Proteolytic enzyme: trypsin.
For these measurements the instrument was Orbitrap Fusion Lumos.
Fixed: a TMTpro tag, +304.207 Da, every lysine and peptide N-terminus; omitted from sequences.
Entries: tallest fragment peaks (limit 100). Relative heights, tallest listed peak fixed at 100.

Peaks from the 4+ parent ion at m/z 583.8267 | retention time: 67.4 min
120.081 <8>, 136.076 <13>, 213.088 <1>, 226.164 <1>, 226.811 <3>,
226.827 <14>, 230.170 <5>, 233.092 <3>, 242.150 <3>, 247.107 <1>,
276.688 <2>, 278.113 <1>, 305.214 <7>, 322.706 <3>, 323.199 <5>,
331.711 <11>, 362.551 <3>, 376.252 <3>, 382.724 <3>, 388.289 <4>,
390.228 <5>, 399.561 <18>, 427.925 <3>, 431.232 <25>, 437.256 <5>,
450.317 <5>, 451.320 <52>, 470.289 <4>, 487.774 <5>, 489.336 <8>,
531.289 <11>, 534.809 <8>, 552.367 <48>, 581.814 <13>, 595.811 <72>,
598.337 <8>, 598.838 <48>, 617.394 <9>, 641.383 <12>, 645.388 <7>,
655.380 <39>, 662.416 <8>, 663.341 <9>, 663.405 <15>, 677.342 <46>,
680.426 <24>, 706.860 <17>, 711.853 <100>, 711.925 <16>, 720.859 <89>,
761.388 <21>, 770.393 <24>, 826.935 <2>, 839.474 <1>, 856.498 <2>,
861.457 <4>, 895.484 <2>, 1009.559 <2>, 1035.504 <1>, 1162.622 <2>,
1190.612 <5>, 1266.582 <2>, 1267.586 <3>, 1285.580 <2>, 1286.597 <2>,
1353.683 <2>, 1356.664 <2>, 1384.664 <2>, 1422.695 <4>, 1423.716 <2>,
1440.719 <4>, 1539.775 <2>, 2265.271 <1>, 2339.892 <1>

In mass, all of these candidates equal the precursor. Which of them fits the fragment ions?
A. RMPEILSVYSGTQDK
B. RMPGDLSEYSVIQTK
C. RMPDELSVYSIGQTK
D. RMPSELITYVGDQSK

B

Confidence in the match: 0.99
Assignments:
  451.320 y1
  226.164 y1^2+
  552.367 y2
  276.688 y2^2+
  680.426 y3
  861.457 b5
  431.232 b5^2+
  487.774 b6^2+
  531.289 b7^2+
  1190.612 b8
  595.811 b8^2+
  1353.683 b9
  677.342 b9^2+
  1440.719 b10
  720.859 b10^2+
  1539.775 b11
  770.393 b11^2+
  826.935 b12^2+
  662.416 y3-H2O
  663.405 y3-NH3
  331.711 y3-H2O^2+
  1422.695 b10-H2O
  711.853 b10-H2O^2+
  761.388 b11-H2O^2+
  1162.622 a8
  242.150 internal-IQ
  136.076 Imm-Y
  305.214 cleaved tag